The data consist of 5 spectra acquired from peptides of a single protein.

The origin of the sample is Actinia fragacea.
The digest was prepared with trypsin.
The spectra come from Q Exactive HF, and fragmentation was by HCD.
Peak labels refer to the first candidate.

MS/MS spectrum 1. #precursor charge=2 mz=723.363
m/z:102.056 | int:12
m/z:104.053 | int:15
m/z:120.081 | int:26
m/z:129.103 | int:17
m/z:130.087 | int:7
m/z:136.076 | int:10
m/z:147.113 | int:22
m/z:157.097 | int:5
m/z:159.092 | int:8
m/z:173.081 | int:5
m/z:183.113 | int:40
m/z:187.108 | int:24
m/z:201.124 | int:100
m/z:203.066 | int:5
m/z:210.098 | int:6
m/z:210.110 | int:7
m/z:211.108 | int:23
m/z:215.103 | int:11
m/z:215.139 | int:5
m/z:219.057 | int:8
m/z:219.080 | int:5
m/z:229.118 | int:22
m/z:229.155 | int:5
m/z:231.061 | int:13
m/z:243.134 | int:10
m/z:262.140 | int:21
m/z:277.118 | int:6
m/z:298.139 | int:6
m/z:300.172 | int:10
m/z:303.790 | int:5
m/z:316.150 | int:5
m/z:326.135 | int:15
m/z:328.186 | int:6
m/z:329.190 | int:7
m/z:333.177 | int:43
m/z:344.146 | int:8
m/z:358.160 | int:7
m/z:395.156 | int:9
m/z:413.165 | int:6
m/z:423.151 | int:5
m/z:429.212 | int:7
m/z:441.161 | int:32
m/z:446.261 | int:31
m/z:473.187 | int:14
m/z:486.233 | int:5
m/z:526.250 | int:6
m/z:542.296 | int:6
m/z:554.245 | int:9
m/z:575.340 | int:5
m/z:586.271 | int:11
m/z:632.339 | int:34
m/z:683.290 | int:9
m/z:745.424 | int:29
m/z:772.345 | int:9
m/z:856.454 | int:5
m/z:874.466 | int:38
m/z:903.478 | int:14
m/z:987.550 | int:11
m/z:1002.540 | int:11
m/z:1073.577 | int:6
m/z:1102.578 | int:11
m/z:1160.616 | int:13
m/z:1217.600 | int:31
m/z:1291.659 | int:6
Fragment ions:
a1+	102.056
y1-H2O+	129.103
y1-NH3+	130.087
y1+	147.113
imm(W)	159.092
internal-VD-CO	187.108
a2+	201.124
internal-DD-CO	203.066
b2-H2O+	211.108
internal-VD	215.103
internal-LE-CO	215.139
b2+	229.118
internal-DD	231.061
internal-LE	243.134
y2+	262.140
internal-LW	300.172
a3+	316.150
b3-H2O+	326.135
y3+	333.177
b3+	344.146
internal-DLE	358.160
internal-ELW	429.212
b4-H2O+	441.161
y4+	446.261
internal-DDLE	473.187
internal-WIAD	486.233
internal-LELW	542.296
b5-H2O+	554.245
y5+	632.339
b6-H2O+	683.290
y6+	745.424
y7-H2O+	856.454
y7+	874.466
y8+	987.550
y9+	1102.578
y10+	1217.600
Suggested sequence: EVDDLELWIADK, high, 99%

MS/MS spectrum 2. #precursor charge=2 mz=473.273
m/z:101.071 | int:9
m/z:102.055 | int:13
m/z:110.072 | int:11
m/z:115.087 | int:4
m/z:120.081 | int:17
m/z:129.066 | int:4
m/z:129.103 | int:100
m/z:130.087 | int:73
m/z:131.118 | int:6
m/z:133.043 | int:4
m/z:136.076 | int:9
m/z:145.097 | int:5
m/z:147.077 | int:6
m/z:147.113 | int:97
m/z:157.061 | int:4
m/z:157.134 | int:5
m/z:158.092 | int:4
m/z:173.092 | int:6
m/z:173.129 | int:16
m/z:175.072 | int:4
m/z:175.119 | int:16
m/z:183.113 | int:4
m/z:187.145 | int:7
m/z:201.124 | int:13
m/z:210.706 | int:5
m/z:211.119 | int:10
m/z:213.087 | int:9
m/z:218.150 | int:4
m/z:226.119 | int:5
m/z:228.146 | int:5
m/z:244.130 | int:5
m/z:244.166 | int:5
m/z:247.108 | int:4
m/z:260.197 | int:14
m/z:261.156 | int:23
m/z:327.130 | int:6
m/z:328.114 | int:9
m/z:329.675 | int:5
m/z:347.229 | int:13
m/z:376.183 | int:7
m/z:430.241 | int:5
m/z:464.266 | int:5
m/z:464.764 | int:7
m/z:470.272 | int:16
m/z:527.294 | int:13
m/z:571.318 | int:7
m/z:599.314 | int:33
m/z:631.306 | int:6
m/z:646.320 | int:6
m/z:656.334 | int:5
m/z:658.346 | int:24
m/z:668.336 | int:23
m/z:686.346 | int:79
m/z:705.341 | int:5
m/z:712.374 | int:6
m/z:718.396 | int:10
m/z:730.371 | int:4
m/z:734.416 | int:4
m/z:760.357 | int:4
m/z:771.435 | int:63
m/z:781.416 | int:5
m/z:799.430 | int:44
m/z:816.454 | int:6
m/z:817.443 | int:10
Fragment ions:
imm(E)	102.055
y1-H2O+	129.103
y1-NH3+	130.087
y1+	147.113
internal-SL-CO	173.129
internal-SL-H2O	183.113
internal-SL	201.124
b2-NH3+	211.119
b2+	228.146
y2+	260.197
y3+	347.229
precursor-H2O++	464.266
b4+	470.272
a5+	571.318
b5+	599.314
b6-H2O+	668.336
b6+	686.346
y6+	718.396
a7+	771.435
b7-H2O+	781.416
b7+	799.430
Suggested sequence: ARLEESLK, high, 98%

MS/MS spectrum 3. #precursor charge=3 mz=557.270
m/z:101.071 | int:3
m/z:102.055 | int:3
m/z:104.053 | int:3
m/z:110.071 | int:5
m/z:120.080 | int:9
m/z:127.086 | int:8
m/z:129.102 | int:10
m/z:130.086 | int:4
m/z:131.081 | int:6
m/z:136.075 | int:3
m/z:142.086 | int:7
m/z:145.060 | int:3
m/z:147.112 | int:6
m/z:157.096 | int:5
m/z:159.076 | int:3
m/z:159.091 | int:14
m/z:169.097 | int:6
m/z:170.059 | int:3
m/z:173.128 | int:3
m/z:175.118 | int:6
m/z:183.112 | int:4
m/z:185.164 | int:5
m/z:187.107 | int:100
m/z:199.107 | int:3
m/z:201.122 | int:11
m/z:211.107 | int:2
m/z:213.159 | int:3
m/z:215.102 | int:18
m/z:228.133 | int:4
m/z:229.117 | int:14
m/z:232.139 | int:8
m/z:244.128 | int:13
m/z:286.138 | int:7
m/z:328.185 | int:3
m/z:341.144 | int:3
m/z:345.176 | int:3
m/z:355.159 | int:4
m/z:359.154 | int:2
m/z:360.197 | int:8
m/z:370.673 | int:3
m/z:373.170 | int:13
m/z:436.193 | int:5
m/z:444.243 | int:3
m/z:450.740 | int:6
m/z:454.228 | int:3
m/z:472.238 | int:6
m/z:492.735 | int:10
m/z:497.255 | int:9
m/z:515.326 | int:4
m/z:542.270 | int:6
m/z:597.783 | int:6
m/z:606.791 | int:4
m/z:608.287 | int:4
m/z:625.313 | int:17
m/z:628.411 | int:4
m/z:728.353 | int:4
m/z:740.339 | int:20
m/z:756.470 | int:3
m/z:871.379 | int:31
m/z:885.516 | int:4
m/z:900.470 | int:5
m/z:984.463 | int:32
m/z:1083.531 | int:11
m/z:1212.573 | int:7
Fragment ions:
imm(Q)	101.071
imm(E)	102.055
imm(M)	104.053
imm(H)	110.071
internal-GV-CO	129.102
internal-SG	145.060
internal-GV	157.096
y1+	175.118
internal-VL-CO	185.164
a2+	187.107
internal-VE-CO	201.122
internal-VE-H2O	211.107
internal-VL	213.159
b2+	215.102
internal-VE	229.117
y2+	232.139
internal-VSG	244.128
internal-GVE	286.138
internal-VEV	328.185
b4-H2O+	341.144
b4+	359.154
y3+	360.197
y6++	370.673
internal-SGVE	373.170
y7++	436.193
y8++	492.735
y4+	497.255
y9++	542.270
y10-H2O++	597.783
y10++	606.791
y5-NH3+	608.287
y5+	625.313
y13++	728.353
y6+	740.339
y7+	871.379
y8+	984.463
y9+	1083.531
y10+	1212.573
Suggested sequence: DVSGVEVLMDQHQGR, high, 99%

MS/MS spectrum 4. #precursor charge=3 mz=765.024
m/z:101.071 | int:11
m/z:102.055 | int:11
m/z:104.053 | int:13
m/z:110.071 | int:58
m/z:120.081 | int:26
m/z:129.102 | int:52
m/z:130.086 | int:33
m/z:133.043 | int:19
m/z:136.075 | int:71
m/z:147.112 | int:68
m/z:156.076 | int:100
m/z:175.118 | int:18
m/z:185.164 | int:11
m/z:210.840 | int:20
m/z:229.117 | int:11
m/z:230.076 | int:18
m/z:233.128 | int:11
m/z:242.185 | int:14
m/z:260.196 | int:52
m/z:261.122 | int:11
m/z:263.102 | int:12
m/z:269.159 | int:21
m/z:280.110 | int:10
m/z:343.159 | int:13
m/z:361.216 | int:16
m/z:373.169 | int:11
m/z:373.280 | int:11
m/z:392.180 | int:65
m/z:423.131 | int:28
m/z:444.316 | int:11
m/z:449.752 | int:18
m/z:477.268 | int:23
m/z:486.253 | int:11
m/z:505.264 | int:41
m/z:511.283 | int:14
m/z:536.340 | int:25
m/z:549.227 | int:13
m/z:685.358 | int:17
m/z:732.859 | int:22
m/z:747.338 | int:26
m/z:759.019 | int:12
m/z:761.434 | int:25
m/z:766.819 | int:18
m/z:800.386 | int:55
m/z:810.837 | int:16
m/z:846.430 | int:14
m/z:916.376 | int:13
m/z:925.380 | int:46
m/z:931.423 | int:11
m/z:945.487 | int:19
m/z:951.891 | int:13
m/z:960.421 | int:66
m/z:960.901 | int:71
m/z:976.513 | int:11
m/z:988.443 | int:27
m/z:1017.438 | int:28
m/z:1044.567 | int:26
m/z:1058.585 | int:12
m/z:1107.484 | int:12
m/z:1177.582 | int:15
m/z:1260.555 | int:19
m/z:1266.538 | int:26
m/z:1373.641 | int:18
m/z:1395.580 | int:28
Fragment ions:
imm(E)	102.055
imm(M)	104.053
imm(H)	110.071
b2-NH3++	120.081
y1-H2O+	129.102
y1-NH3+	130.086
imm(Y)	136.075
y1+	147.112
internal-ND	230.076
y2-H2O+	242.185
y2+	260.196
y3+	373.280
b7-NH3++	392.180
y4+	444.316
y8++	449.752
y9-H2O++	505.264
b6+	685.358
precursor-H2O+++	759.019
y7+	761.434
b13++	766.819
b7+	800.386
b16-H2O++	916.376
b16++	925.380
b8+	931.423
b17-H2O++	951.891
b17++	960.901
b9+	988.443
b18++	1017.438
b11+	1266.538
b12+	1395.580
Suggested sequence: RVVTNDDMGYDEHSTEALIK, fairly high, 90%

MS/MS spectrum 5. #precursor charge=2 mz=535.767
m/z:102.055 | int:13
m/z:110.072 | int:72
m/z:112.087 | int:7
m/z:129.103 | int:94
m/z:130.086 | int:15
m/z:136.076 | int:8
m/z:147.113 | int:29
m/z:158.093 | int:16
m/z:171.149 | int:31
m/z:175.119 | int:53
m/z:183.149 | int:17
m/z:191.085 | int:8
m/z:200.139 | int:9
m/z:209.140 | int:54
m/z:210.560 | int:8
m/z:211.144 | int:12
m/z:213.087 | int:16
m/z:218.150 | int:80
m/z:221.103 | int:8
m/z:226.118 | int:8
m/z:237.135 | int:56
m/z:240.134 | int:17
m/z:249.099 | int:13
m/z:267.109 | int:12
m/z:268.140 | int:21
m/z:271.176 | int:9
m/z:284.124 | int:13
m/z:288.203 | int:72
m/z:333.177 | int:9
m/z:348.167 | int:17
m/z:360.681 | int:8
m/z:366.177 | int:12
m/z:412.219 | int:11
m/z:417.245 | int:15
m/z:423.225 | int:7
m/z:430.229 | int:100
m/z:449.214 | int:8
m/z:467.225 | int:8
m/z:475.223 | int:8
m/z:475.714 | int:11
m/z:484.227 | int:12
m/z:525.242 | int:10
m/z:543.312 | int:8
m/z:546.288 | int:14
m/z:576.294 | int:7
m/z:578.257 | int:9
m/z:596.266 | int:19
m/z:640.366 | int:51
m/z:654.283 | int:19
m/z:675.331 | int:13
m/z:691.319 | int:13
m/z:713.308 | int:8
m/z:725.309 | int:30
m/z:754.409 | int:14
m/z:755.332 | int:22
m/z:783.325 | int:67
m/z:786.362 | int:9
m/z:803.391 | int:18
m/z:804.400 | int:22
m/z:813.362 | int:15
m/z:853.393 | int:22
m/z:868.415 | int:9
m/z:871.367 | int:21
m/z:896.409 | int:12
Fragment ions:
imm(E)	102.055
imm(R-NH3)	112.087
y1-NH3+	158.093
y1+	175.119
b2+	268.140
y2-NH3+	271.176
y2+	288.203
y3+	417.245
b4+	525.242
y4+	546.288
b5+	654.283
y5+	675.331
a6+	755.332
b6+	783.325
y6-NH3+	786.362
y6+	803.391
a7+	868.415
b7+	896.409
Suggested sequence: [Gln->pyro-Glu]-QRQEEELR, high, 99%
Likely also present: HVETEEKNPLPDAK (3+, m/z 536.28): y1+ 147.113, y2+ 218.150, b2+ 237.135, y3+ 333.177, b3+ 366.177, y4+ 430.229, b4+ 467.225, y5+ 543.312, b5+ 596.266, y6+ 640.366, b6+ 725.309, y7+ 754.409

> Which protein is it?
Spectrin beta chain (LOC116290061, A0A6P8HCV3, Actinia tenebrosa).